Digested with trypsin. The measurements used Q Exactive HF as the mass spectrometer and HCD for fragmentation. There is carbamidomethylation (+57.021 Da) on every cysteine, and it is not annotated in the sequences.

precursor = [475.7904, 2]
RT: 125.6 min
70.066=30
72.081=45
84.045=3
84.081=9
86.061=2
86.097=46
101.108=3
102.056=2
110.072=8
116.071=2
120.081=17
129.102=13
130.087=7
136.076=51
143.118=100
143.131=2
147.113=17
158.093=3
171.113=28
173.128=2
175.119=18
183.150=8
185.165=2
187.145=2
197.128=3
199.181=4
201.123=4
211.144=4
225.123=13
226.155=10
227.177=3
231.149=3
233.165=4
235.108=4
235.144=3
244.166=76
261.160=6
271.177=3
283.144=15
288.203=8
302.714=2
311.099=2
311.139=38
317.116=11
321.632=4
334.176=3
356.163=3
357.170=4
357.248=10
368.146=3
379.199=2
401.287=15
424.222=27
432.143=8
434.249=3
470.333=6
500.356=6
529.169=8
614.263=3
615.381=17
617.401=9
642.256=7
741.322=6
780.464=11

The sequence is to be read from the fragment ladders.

The 2+ precursor at m/z 475.7904 corresponds to a neutral mass of 949.566 Da.

y series from the C-terminal end, starting value H2O + H+ (19.018):
y1 147.113: +128.095 = K
y2 244.166: +97.053 = P
y3 357.248: +113.082 = L/I
y4 470.333: +113.085 = L/I
y5 617.401: +147.068 = F
y6 780.464: +163.063 = Y
End of the y ladder to MH+: 170.11 = maybe A + V, or G + L/I; order not shown

The b-ion series, read from the N-terminus, with a start of 1.007 (one proton):
b2 171.113: +170.106 = maybe A + V, or G + L/I; order not shown
b3 334.176: +163.063 = Y

Combined: [170.106 Da]YFLLPK. These steps give only the mass of each gap. L = Leu or Ile.

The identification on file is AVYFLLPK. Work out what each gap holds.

Gap 170.106 -> AV (170.106)
Calculated mass 949.564 Da; observed 949.566 Da.

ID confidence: firm, 99%
Matched peaks:
143.118: a(2)
244.166: y(2)
136.076: Y immonium
86.097: L/I immonium
72.081: V immonium
311.139: int(YF)
70.066: P immonium
171.113: b(2)
424.222: int(YFL)
147.113: y(1)
120.081: F immonium
283.144: int(YF-CO)
129.102: y(1)-H2O
780.464: y(6)
357.248: y(3)
226.155: y(2)-H2O
84.081: K-NH3 immonium
617.401: y(5)
183.150: int(LP-CO)
130.087: y(1)-NH3
261.160: int(FL)
470.333: y(4)
233.165: int(FL-CO)
199.181: int(LL-CO)
211.144: int(LP)
334.176: b(3)
227.177: int(LL)
101.108: K immonium